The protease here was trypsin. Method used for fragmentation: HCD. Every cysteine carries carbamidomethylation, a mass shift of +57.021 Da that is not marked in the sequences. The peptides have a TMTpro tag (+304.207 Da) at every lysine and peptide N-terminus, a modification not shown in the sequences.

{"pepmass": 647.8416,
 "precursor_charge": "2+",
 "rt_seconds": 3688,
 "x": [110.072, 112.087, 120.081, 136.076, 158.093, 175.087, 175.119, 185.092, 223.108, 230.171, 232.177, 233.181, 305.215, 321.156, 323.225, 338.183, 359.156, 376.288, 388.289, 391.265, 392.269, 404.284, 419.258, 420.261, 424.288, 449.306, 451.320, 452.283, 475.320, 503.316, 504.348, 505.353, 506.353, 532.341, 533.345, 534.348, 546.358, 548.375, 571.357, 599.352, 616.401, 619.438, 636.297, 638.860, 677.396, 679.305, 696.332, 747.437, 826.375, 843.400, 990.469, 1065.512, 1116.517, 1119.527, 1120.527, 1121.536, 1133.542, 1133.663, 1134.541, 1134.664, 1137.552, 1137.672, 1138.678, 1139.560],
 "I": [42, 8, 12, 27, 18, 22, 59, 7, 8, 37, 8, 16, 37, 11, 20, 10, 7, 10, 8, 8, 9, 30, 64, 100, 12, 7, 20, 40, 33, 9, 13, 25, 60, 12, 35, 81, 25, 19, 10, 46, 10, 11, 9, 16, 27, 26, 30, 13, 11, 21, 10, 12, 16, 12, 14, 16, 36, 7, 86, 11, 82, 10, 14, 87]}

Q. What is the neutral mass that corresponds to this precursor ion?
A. It comes to 1293.669 Da, via (m/z − 1.00728) × 2.

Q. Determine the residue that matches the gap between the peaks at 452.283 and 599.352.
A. They sit 147.069 apart, and that matches phenylalanine (F) (residue mass 147.068).

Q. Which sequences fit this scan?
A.
* FFPSSSYR, high, 99%

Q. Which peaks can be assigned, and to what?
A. 175.12 is y1, 599.35 is b2, 452.28 is b1, 305.22 is whole tag, 696.33 is y6, 136.08 is imm Y, 679.31 is y6-NH3, 843.40 is y7, 158.09 is y1-NH3, 120.08 is imm F, 424.29 is a1, 826.38 is y7-NH3, 321.16 is y2-NH3, 338.18 is y2, 571.36 is a2, 112.09 is imm R-NH3, 359.16 is internal PSSS

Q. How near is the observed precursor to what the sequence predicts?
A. Taking 647.8412 as the calculated m/z, the error equals +0.6 ppm.

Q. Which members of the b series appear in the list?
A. b1 and b2.